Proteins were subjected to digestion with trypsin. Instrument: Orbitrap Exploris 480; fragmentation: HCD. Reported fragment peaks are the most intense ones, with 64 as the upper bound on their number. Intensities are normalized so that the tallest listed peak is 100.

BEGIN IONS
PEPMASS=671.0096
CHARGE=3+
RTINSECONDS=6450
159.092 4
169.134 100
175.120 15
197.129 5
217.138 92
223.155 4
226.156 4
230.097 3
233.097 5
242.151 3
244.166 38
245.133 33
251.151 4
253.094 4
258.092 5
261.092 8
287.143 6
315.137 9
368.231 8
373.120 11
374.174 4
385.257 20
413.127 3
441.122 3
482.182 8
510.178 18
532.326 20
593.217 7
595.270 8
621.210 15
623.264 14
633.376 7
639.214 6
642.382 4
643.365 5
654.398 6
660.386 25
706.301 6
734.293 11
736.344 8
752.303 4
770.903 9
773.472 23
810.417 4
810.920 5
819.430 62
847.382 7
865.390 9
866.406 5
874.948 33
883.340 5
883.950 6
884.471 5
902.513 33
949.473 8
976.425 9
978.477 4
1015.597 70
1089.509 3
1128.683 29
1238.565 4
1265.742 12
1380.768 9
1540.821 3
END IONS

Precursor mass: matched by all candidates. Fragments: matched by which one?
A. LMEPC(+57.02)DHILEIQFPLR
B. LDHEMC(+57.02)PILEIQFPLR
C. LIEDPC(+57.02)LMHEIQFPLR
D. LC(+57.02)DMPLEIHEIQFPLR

The answer is A. The b and y ion matches total 19 for A, 11 for B, 9 for C and 8 for D.

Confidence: 99%
Identified fragments: y(1)+ 175.12, a(2)+ 217.14, int HI-CO 223.16, int PC(+57.02)-CO 230.10, int ME-CO 233.10, int IQ 242.15, b(2)+ 245.13, int HI 251.15, int DH 253.09, int PC(+57.02) 258.09, int ME 261.09, y(3)-NH3+ 368.23, int PC(+57.02)D 373.12, b(3)+ 374.17, y(3)+ 385.26, int C(+57.02)DH 413.13, int PC(+57.02)DH 510.18, y(4)+ 532.33, int PC(+57.02)DHI 623.26, y(10)++ 633.38, y(5)-NH3+ 643.37, y(5)+ 660.39, int PC(+57.02)DHIL 736.34, y(12)++ 770.90, y(6)+ 773.47, y(13)-H2O++ 810.42, y(13)-NH3++ 810.92, y(13)++ 819.43, y(14)-H2O++ 874.95, b(7)+ 883.34, y(14)++ 883.95, y(7)+ 902.51, y(15)++ 949.47, y(8)+ 1015.60, y(9)+ 1128.68, b(10)+ 1238.57, y(10)+ 1265.74, y(11)+ 1380.77